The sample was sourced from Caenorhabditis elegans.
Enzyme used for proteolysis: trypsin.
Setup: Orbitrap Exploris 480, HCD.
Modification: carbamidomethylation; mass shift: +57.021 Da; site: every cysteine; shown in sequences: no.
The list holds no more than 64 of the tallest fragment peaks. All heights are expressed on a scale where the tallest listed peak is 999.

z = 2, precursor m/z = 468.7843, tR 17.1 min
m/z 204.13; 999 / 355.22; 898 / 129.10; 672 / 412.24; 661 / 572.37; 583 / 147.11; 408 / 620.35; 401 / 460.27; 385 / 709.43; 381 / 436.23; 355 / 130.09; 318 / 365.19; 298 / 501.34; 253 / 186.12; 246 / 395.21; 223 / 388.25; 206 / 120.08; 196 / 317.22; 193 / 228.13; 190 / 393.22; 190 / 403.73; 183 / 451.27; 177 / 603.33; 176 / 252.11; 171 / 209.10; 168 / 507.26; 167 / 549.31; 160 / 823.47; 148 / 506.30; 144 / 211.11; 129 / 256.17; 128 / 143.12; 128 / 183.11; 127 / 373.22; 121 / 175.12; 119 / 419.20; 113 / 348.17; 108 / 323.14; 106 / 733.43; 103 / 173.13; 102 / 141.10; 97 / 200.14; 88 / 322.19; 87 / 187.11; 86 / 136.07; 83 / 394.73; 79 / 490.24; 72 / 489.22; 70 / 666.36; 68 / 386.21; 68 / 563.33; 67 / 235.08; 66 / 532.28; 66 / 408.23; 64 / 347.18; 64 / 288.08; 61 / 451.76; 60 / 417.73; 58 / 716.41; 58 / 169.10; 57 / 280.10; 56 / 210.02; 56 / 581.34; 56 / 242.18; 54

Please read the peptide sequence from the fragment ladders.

The 2+ precursor ion, m/z 468.7843, has neutral mass 935.554 Da.

y ladder as read from the C-terminus, with water plus a proton (19.018) as the base:
y1 147.11: +128.09 = K
y2 204.13: +57.02 = G
y3 317.22: +113.09 = L/I
y4 388.25: +71.03 = A
y5 501.34: +113.09 = L/I
y6 572.37: +71.03 = A
y7 709.43: +137.06 = H
y8 823.47: +114.04 = N
From the final y ion to the full peptide (MH+): 113.09 = L/I

b ions: N-terminus first, starting mass one proton (1.007):
b2 228.13: +227.12 = a mass that would fit A + R, or L/I + N, or Q + V
b3 365.19: +137.06 = H
b4 436.23: +71.04 = A
b5 549.31: +113.08 = L/I
b6 620.35: +71.04 = A
b7 733.43: +113.08 = L/I
From the end of the b ladder to the whole peptide (MH+, less water): 185.12 = a mass that would fit G + K

Matched to INHAIAIGK, 935.555 Da calc. Telling L from I takes more than these masses.

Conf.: secure, 99%
Peak identities:
129.10  y(1)-H2O
130.09  y(1)-NH3
147.11  y(1)
186.12  y(2)-H2O
187.11  y(2)-NH3
200.14  a(2)
204.13  y(2)
209.10  HA internal
211.11  b(2)-NH3
228.13  b(2)
252.11  NH internal
256.17  AIA internal
317.22  y(3)
322.19  HAI internal
323.14  NHA internal
347.18  b(3)-H2O
348.17  b(3)-NH3
355.22  y(7)++
365.19  b(3)
388.25  y(4)
393.22  HAIA internal
403.73  y(8)-NH3++
408.23  a(4)
412.24  y(8)++
419.20  b(4)-NH3
436.23  b(4)
460.27  p-NH3++
501.34  y(5)
532.28  b(5)-NH3
549.31  b(5)
572.37  y(6)
603.33  b(6)-NH3
620.35  b(6)
709.43  y(7)
716.41  b(7)-NH3
733.43  b(7)
823.47  y(8)